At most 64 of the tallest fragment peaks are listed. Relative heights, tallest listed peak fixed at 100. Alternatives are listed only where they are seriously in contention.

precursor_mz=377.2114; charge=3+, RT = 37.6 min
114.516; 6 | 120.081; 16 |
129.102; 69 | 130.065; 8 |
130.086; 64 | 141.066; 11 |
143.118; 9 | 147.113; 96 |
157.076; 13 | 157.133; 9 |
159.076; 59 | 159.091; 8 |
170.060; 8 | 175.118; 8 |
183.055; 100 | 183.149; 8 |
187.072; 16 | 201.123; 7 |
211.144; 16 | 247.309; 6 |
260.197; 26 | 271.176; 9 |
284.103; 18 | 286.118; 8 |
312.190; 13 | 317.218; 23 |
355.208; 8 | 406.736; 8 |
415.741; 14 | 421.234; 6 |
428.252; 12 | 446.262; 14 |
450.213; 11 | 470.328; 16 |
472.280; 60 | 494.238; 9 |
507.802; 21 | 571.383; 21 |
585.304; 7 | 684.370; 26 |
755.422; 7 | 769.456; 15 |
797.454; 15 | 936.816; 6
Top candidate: DALREVEGLK
How sure: weak
Alternatives: DAIREVEGLK, weak
I/L variants: identical fragment masses.
Matched peaks for the first candidate:
- 147.113: y1
- 260.197: y2
- 317.218: y3
- 446.262: y4
- 415.741: y7(2+)
- 472.280: y8(2+)
- 507.802: y9(2+)
- 187.072: b2
- 585.304: b5
- 684.370: b6
- 129.102: y1-H2O
- 130.086: y1-NH3
- 428.252: y4-H2O
- 406.736: y7-H2O(2+)
- 159.076: a2

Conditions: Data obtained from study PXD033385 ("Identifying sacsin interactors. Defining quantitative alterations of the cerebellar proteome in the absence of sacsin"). Species listed for the study: Homo sapiens and Mus musculus. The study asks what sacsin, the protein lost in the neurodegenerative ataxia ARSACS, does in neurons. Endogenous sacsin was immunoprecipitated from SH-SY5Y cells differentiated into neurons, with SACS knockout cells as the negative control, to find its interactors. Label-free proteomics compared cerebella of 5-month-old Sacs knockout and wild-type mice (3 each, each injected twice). Recorded for this sample: strain: C57BL/6; material: cerebellum; genotype: Sacs knockout; extract: whole tissue lysate (8 M urea); method: Orbitrap Exploris 480. Proteolytic enzyme: trypsin. Fragmentation mode: HCD.